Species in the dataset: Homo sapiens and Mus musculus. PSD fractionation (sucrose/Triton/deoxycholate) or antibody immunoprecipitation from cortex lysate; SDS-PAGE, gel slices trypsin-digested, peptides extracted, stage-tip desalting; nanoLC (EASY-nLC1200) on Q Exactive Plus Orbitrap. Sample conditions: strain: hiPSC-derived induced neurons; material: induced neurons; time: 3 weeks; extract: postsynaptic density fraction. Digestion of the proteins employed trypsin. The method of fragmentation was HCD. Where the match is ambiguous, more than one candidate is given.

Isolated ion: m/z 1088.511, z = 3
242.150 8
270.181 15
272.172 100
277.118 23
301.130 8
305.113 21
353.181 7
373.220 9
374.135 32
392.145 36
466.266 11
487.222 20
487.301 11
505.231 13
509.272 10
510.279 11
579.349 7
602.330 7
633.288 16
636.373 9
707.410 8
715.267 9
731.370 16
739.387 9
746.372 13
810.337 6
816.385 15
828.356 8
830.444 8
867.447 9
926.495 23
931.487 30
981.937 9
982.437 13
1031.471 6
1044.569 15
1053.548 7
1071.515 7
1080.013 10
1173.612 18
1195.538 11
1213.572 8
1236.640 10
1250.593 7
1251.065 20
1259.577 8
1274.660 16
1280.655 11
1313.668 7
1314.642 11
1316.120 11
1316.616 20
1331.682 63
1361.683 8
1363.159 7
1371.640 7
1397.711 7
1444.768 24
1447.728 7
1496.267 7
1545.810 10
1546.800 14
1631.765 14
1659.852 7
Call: (+26.02)-DYSLQIQNVDVTDDGPYTC(+57.02)SVQTQHTPR
Match confidence: probable
Mods: an acetaldehyde adduct on the N-terminus and carbamidomethylation on C19
Explained intensity: 51%
Bond coverage: 16 of 27
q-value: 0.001
Residues the ladder does not order: D1-Y2, N8-D10, T12-D14, G15-T18, S20-V21, T23-Q24, P27-R28
Peak identities: y2 272.172, y3 373.220, y4 510.279, y6 739.387, y7 867.447, y9 1053.548, y10 1213.572, y14 1631.765, y14++ 816.385, y17++ 981.937, y18++ 1031.471, y21++ 1195.538, y22++ 1259.577, y23++ 1316.120, b2 305.113, b3 392.145, b4 505.231, b5 633.288, b6 746.372, y22-NH3++ 1251.065, y24-NH3++ 1371.640, b3-H2O 374.135, b4-H2O 487.222, a2 277.118, int LQ 242.150, y17++ isotope 982.437, y23++ isotope 1316.616